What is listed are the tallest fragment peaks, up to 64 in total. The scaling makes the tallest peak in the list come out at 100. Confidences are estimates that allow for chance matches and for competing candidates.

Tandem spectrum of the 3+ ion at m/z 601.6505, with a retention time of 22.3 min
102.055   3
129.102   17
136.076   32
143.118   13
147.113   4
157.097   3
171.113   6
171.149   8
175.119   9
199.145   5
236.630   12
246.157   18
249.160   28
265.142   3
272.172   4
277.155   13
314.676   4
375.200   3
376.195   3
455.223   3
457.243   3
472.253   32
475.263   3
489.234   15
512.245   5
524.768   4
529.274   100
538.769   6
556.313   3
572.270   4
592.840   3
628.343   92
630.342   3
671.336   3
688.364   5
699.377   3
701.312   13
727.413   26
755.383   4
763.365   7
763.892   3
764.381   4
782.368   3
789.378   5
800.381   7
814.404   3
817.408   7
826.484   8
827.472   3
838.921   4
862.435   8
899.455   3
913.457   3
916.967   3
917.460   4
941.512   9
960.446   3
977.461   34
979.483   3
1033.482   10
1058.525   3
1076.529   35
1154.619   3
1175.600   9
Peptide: YLEDKNVDVVVGPEAR (almost certain, 99%)
Calculated monoisotopic mass: 1801.9210 Da
Precursor error: +4.8 ppm
Cleavages seen: 13 of 15
Source protein: Adenine phosphoribosyltransferase (apt2, Q6LZG8)
Position in protein: 43-58
Observed mass: 1801.930 Da
Peak annotations:
mz,ion
102.06,immonium E
129.10,VG-CO internal
136.08,immonium Y
157.10,VG internal
171.15,VV-CO internal
175.12,y1
199.15,VV internal
236.63,y4²⁺
246.16,y2
249.16,a2
265.14,y5²⁺
277.16,b2
314.68,y6²⁺
375.20,y3
455.22,y4-NH3
457.24,DKNV internal
472.25,y4
489.23,b8²⁺
512.25,y5-NH3
529.27,y5
538.77,b9²⁺
628.34,y6
699.38,y13²⁺
727.41,y7
755.38,y14-NH3²⁺
763.37,b6
763.89,y14²⁺
826.48,y8
862.44,b7
941.51,y9
977.46,b8
1058.53,b9-H2O
1076.53,b9
1154.62,y11
1175.60,b10

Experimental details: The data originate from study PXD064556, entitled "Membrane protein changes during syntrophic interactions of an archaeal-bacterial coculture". The study's record names Nitratidesulfovibrio vulgaris str. Hildenborough and Methanococcus maripaludis S2. Sample details: treatment: monoculture; material: whole cells; medium: CCMA medium, anaerobic, 37 °C; time: stationary phase. Proteins were cut into peptides with trypsin. Instrument = Orbitrap Exploris 480; fragmentation = HCD.